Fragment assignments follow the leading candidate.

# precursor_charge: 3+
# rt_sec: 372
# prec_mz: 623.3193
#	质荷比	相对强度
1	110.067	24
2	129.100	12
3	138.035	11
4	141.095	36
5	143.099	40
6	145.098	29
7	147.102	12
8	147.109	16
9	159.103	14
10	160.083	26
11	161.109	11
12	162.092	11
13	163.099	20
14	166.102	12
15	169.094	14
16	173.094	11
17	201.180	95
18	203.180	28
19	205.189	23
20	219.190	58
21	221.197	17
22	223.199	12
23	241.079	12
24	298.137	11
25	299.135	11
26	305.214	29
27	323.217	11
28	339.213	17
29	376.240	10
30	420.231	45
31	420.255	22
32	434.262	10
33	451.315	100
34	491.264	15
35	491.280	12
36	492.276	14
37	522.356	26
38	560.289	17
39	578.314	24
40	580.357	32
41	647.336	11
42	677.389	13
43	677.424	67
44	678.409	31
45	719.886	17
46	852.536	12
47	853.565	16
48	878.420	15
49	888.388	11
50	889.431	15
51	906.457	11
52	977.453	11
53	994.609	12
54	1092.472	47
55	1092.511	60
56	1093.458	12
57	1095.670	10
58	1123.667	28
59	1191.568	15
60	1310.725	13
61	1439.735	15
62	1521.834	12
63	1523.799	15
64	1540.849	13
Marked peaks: 305.214 intact tag | 339.213 y3^2 | 420.231 b1 | 451.315 y1 | 491.280 b2 | 560.289 b3-18 | 578.314 b3 | 580.357 y2 | 647.336 b4-18 | 677.424 y3 | 888.388 b7-18 | 977.453 b8 | 1092.472 b9 | 1191.568 b10
Ranked matches:
1) (itraq8)-DASSN(-nh3)GSADVPEK(itraq8), medium, 70%
Precursor neutral mass: 1866.936 Da

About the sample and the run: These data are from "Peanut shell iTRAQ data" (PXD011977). The biological material was derived from Arachis hypogaea. Conditions of this sample: run type: fraction series; material: shell; extract: high-pH reversed-phase peptide fraction; itraq channels: mixed treatment conditions. Proteins were proteolysed with trypsin. Spectra were acquired on TripleTOF 5600.